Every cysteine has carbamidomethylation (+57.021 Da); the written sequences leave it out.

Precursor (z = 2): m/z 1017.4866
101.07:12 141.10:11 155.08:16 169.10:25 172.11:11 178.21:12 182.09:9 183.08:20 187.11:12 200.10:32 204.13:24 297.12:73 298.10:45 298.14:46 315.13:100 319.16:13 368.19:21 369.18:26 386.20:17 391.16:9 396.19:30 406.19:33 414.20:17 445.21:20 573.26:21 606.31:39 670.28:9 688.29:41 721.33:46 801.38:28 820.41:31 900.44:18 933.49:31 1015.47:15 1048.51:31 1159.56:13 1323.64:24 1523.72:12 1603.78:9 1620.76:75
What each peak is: 204.13 [y(2) +GK]; 319.16 [y(3) +D]; 406.19 [y(4) +S]; 606.31 [y(6) +SL]; 721.33 [y(7) +D]; 820.41 [y(8) +V]; 933.49 [y(9) +L]; 1048.51 [y(10) +D]; 1323.64 [y(12) +FQ]; 1523.72 [y(14) +AE]; 1620.76 [y(15) +P]; 200.10 [b(2) +QA]; 315.13 [b(3) +D]; 414.20 [b(4) +V]; 187.11 [y(2)-NH3]; 1159.56 [y(11)-NH3]; 182.09 [b(2)-H2O]; 183.08 [b(2)-NH3]; 297.12 [b(3)-H2O]; 298.10 [b(3)-NH3]; 396.19 [b(4)-H2O]; 101.07 [a(1)]; 172.11 [a(2)]; 386.20 [a(4)]; 141.10 [int(PA-CO)]; 169.10 [int(PA)]; 298.14 [int(PAE)]; 391.16 [int(FQD)]; 445.21 [int(PAEF)]; 688.29 [int(PAEFQD)]
Top candidate: QADVPAEFQDLVDSLSDGK, firm
Modifications: none; Chemical formula: C87H136N22O34; Theoretical neutral mass: 2032.9589 Da; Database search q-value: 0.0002; Observed mass: 2032.959 Da; Order not fixed by the main ion series: Q1-A2, A6-E7, F8-Q9, S14-L15, G18-K19

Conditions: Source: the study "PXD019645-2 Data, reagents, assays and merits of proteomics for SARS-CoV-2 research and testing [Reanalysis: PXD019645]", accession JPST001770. The study provides deep-scale proteomes of cell lines used in SARS-CoV-2 research (Calu-3, Caco-2, ACE2-transfected A549 and Vero E6) and follows proteome changes in Vero E6 cells on viral infection. It also builds spectral libraries for DIA and PRM assays of SARS-CoV-2 proteins. Protein digestion was performed with trypsin. Mass spectrometer: Orbitrap Fusion Lumos.